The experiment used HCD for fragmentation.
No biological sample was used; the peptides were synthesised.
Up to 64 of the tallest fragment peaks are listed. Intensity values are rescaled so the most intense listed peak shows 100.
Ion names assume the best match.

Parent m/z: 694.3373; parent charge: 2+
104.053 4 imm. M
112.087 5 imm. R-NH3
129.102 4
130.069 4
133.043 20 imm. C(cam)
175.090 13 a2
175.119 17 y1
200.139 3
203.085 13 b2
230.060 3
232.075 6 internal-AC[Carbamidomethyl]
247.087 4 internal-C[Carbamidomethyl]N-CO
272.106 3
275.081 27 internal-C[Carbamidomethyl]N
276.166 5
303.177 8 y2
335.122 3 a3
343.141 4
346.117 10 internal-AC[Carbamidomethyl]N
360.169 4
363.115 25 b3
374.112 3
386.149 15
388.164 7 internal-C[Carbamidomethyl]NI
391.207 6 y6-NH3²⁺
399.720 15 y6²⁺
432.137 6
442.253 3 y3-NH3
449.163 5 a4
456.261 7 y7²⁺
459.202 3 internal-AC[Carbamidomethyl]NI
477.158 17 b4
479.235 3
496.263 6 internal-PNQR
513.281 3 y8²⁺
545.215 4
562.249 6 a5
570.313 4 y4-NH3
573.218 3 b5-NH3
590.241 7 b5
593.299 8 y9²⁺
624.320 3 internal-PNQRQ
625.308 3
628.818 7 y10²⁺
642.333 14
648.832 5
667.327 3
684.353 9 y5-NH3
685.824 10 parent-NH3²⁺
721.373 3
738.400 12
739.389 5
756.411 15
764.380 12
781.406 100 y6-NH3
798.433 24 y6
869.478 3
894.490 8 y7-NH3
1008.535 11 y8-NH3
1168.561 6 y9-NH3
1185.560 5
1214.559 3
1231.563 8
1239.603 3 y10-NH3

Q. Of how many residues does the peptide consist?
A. 11 residues in total.

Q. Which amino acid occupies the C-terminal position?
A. That is arginine (R).

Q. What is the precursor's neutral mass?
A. From (m/z − 1.00728) × 2 we get 1386.660 Da.

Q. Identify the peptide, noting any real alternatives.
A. MAC[Carbamidomethyl]NIPNQRQR
ID confidence: 0.99
Alternative assignments: none in contention

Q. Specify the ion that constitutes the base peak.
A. m/z 781.406: y6-NH3, the last 6 residues (PNQRQR), charge 1+ after loss of ammonia.